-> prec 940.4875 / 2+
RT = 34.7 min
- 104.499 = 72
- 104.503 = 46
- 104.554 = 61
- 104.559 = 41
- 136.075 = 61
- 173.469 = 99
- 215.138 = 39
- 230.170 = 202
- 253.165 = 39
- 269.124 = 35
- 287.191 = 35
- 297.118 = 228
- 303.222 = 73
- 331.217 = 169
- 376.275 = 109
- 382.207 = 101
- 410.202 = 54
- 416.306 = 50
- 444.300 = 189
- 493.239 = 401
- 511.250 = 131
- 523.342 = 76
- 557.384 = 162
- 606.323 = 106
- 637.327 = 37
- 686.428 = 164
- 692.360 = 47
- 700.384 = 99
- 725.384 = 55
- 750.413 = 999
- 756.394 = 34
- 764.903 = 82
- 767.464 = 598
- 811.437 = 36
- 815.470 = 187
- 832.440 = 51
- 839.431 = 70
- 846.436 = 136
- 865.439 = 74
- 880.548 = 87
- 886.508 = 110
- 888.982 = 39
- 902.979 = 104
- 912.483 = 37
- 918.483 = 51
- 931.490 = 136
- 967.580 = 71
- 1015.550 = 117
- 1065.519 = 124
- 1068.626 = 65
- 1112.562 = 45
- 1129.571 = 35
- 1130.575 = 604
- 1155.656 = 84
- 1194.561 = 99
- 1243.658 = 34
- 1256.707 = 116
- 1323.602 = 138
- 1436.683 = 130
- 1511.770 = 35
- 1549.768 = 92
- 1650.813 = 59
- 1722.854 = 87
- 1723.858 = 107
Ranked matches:
1) [TMT6plex]-TLLEEAEDLREYIG (90%)
PTMs: a TMT 6/10/11-plex tag on the N-terminus
Molecular formula: C80[13C]4H135N18[15N]O29
Mass error: -9.2 ppm
From protein: V-type proton ATPase subunit a (CTHT_0006730, G0RYH7)
Neutral mass: 1878.960 Da
Matched peaks: 750.413 [y(6)], 1130.575 [b(8)], 230.170 [intact tag], 444.300 [b(2)], 815.470 [b(5)], 331.217 [b(1)], 686.428 [b(4)], 557.384 [b(3)], 1323.602 [y(11)], 846.436 [b(12)^2], 931.490 [precursor-H2O^2], 1436.683 [y(12)], 1065.519 [y(9)], 1015.550 [b(7)], 886.508 [b(6)], 902.979 [b(13)^2], 1194.561 [y(10)], 700.384 [b(10)^2], 1549.768 [y(13)], 764.903 [b(11)^2], 865.439 [y(7)], 303.222 [a(1)], 136.075 [imm Y], 416.306 [a(2)], 1112.562 [b(8)-H2O], 637.327 [y(5)], 1511.770 [b(11)-NH3], 756.394 [b(11)-NH3^2], 1243.658 [b(9)]

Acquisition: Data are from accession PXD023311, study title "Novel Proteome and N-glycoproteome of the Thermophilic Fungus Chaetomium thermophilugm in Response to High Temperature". The material is from Thermochaetoides thermophila. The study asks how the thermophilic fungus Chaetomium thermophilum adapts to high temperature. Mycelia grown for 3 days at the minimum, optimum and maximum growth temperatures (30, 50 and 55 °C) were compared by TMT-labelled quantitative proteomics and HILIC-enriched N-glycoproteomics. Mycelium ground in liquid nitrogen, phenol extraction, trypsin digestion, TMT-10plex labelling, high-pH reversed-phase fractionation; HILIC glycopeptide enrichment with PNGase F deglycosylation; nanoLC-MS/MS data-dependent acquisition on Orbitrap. The sample: strain: CGMCC 3.17990; material: mycelium; medium: CCM medium; time: 3 days growth; temperature: 30, 50 and 55 °C mixed in one TMT set; fraction: 5. Digestion enzyme: trypsin. Instrument: Q Exactive Plus (fragmentation by HCD).